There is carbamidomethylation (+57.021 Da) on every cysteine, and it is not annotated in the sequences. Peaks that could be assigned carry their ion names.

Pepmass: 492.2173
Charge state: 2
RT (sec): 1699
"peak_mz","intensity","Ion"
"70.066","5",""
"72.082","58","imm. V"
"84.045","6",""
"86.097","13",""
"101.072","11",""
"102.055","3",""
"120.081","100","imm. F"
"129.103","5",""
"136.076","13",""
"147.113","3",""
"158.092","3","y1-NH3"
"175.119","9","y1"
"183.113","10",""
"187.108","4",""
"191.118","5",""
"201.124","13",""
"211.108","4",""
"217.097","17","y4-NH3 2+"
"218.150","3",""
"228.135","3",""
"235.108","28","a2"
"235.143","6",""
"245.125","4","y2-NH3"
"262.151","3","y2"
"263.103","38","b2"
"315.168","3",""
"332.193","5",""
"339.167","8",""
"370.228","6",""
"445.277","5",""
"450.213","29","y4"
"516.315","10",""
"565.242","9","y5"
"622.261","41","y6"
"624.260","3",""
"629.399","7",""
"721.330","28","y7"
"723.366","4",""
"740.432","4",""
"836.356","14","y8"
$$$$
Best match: FDVGDGMSR [very strong]
Calculated monoisotopic mass: 982.4178 Da | Error: +2.3 ppm | Share of listed intensity explained: 70% | Bond coverage: 7 of 8 | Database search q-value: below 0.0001 | Observed mass: 982.420 Da | Stretches of unproven order: G6-M7

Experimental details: Enzyme: trypsin. Fragmentation: HCD.